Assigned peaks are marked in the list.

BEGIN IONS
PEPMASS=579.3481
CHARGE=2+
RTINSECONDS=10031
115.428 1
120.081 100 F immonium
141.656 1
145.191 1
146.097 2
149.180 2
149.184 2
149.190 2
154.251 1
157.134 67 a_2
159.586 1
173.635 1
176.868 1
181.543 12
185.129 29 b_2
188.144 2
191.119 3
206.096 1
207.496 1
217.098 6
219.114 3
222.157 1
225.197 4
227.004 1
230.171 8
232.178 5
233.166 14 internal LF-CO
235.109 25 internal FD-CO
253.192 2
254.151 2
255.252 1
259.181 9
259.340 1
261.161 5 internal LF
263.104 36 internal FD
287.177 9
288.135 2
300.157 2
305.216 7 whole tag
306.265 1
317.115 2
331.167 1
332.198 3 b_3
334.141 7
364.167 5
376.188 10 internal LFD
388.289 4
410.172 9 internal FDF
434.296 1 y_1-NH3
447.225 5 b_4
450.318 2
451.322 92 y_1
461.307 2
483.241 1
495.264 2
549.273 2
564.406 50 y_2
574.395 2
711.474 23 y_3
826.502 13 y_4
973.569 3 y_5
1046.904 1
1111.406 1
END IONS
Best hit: ALFDFLK[+304.2071]
Confidence: strong, 95%
Modifications: a TMTpro tag on K7
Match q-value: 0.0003
Observed mass: 1156.682 Da

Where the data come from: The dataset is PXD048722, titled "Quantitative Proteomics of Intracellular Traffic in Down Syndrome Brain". Taxonomy: Mus musculus. Sample conditions: strain: Ts65Dn x B6C3F1 offspring; material: cerebral cortex synaptic fraction; extract: Triton-insoluble synaptic fraction. Proteins were cut into peptides with trypsin. Instrument: Orbitrap Fusion.